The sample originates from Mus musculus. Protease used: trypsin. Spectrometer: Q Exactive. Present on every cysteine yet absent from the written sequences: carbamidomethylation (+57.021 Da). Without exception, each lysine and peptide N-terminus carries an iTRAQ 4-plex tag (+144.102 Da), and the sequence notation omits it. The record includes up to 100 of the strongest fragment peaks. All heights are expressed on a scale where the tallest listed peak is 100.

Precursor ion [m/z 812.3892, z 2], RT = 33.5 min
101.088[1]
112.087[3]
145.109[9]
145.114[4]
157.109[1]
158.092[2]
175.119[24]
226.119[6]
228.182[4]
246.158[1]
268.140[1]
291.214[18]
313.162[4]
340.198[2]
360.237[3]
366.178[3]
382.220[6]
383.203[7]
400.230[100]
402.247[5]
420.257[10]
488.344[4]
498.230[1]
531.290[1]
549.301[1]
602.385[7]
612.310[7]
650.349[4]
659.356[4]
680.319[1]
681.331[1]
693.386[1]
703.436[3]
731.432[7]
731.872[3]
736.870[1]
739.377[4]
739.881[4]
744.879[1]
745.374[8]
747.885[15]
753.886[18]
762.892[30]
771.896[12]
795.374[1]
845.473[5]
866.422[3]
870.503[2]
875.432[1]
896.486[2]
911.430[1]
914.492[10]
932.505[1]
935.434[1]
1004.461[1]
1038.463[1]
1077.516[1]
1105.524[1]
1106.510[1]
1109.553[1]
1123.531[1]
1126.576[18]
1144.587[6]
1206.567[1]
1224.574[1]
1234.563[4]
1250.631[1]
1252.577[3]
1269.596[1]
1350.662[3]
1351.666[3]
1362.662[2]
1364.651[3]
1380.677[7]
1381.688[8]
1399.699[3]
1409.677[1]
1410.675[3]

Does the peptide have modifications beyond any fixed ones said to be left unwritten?
Yes, phosphorylation on S6.

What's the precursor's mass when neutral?
It is 1622.764 Da, since (m/z − 1.00728) × 2 gives that value.

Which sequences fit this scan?
AKNENS(ph)PDPQR 0.99

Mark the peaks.
Imm-R-NH3 = 112.087, intact tag = 145.109, y1-H2O = 157.109, y1-NH3 = 158.092, y1 = 175.119, PQ internal = 226.119, y3-H2O = 382.220, y3-NH3 = 383.203, y3 = 400.230, b2 = 488.344, y4-NH3 = 498.230, b3 = 602.385, y5 = 612.310, y6-H3PO4 = 681.331, a4 = 703.436, b4 = 731.432, y7-H3PO4 = 795.374, b5 = 845.473, b6-H3PO4 = 914.492, y9-H3PO4 = 1038.463, b8-H3PO4 = 1126.576

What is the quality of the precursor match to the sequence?
Calculation gives m/z 812.3901, hence an error of -1.2 ppm.

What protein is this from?
Band 4.1-like protein 4A (Epb41l4a, P52963), residues 397 to 407.